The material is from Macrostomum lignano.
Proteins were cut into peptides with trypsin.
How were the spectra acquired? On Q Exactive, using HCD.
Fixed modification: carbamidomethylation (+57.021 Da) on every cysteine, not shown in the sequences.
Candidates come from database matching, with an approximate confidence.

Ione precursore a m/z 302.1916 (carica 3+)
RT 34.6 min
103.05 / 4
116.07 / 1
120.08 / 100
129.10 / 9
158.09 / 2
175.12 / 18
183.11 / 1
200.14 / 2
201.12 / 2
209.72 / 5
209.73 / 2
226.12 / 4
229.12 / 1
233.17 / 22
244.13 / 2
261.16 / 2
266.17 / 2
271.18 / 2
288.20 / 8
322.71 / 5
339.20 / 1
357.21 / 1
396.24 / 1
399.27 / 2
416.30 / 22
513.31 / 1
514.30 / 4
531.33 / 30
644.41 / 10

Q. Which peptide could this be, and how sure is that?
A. LFLDKLR - 99%

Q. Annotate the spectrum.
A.
m/z 120.08: immonium F
m/z 158.09: y1-NH3
m/z 175.12: y1
m/z 200.14: y3-NH3 2+
m/z 201.12: internal-LD-CO
m/z 229.12: internal-LD
m/z 233.17: a2
m/z 244.13: internal-DK
m/z 261.16: b2
m/z 266.17: y4 2+
m/z 271.18: y2-NH3
m/z 288.20: y2
m/z 322.71: y5 2+
m/z 357.21: b6-NH3 2+
m/z 396.24: y6 2+
m/z 399.27: y3-NH3
m/z 416.30: y3
m/z 513.31: y4-H2O
m/z 514.30: y4-NH3
m/z 531.33: y4
m/z 644.41: y5

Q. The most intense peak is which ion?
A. m/z 120.08, ion immonium F, the immonium ion of phenylalanine.

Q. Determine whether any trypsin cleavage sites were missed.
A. 1, located after K5.